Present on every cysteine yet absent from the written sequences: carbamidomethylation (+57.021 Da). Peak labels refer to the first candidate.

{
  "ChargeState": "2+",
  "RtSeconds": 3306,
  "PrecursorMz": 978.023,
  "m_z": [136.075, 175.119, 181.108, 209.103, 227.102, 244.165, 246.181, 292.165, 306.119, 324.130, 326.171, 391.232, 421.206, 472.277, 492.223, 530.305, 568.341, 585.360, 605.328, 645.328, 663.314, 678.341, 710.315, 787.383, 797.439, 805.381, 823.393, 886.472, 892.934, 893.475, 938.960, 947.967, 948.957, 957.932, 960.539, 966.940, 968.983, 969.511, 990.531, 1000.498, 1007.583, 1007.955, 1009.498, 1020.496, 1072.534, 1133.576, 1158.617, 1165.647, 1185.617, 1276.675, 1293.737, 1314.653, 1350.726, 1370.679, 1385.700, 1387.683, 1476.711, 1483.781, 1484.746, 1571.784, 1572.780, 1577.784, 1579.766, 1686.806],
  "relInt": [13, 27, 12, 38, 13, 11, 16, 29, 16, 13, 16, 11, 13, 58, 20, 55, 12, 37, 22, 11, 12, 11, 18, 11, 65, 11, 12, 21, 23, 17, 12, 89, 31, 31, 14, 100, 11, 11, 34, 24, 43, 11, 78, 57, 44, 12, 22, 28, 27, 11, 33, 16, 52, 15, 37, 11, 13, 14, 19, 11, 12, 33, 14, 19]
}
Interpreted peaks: 246.181 is y2, 472.277 is y4, 585.360 is y5, 797.439 is y7, 1007.583 is y9, 1165.647 is y11, 1350.726 is y13, 292.165 is b2, 421.206 is b3, 605.328 is b5, 1158.617 is b11, 1370.679 is b13, 1483.781 is b14, 568.341 is y5-NH3, 1276.675 is y12-NH3, 645.328 is b6-NH3, 969.511 is precursor-NH3++, 326.171 is internal IPD, 136.075 is imm. Y
Leading candidate: YKEAIGQGTPIPDLPEVK - 99%
Formula: C89H143N21O28 | Calculated mass: 1954.0411 Da | Bonds covered: 9 of 17 | Measured neutral mass: 1954.031 Da | Order not shown by the fragments: Y1-K2, A4-I5, G6-Q7, G8-T9, P10-I11, P12-D13, P15-E16, V17-K18

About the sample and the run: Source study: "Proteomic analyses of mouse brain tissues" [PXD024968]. Sample: Mus musculus. enzyme=trypsin. Instrument and fragmentation method: Q Exactive HF, HCD.